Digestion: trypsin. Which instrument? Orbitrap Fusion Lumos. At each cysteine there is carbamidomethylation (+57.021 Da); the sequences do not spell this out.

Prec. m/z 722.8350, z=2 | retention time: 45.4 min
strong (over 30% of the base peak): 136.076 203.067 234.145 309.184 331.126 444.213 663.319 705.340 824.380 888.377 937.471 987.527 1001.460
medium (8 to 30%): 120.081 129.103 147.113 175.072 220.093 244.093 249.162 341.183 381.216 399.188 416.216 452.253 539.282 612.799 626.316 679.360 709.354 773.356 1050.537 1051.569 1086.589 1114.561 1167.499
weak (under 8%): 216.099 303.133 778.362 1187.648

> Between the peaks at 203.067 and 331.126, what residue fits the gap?
The spacing comes out at 128.059. That corresponds to glutamine (Q), residue mass 128.059.

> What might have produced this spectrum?
* SDQLLDM(ox)SSAFSK | 0.99

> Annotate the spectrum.
imm F 120.081; y1-H2O 129.103; y1 147.113; a2 175.072; b2 203.067; internal DQ-CO 216.099; y2 234.145; internal DQ 244.093; a3 303.133; b3 331.126; y3 381.216; a4 416.216; b4 444.213; y4 452.253; y5 539.282; y11-H2O 2+ 612.799; y6 626.316; y7-CH4SO 709.354; y7 773.356; y8-CH4SO 824.380; y8 888.377; y9-CH4SO 937.471; y9 1001.460; y10 1114.561